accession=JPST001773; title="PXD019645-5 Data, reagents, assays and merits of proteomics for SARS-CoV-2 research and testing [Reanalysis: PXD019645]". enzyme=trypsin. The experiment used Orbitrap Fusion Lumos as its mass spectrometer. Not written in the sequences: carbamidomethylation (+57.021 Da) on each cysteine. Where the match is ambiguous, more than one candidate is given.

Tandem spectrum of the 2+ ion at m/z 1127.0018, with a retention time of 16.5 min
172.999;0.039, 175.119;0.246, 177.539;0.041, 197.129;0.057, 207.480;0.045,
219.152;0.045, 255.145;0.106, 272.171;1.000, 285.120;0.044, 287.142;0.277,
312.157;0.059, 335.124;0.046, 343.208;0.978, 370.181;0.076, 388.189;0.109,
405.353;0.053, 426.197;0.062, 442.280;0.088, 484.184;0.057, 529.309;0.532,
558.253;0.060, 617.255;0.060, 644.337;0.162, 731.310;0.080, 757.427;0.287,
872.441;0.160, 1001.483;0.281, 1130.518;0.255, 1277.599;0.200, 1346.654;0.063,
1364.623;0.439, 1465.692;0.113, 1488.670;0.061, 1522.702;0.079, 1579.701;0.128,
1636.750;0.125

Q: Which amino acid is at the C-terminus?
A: The residue is arginine (R).

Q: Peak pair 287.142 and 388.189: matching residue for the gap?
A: The gap amounts to 101.047; the matching residue is threonine (T) at residue mass 101.048.

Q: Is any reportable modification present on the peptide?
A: Yes, acetylation on the N-terminus.

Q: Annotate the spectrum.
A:
mz,ion
272.171,y2
343.208,y3
529.309,y5
1364.623,y12
757.427,y7
1001.483,y9
287.142,b2
1130.518,y10
175.119,y1
1277.599,y11
644.337,y6
872.441,y8
1579.701,y15
1636.750,y16
1465.692,y13
388.189,b3
255.145,y2-NH3
442.280,y4
731.310,b8
1522.702,y14
370.181,b3-H2O
617.255,b6

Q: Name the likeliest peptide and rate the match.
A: [Acetyl]-MLTDGGGGGTSFEEDLDSVAPR
Est. probability: 99%

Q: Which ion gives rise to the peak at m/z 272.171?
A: The peak at m/z 272.171 is the ion y2, which here means the last 2 residues (PR), charge 1+.

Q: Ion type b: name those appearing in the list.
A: b2, b3, b6 and b8.

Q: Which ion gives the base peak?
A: That's y2 at m/z 272.171, in other words the last 2 residues (PR), charge 1+.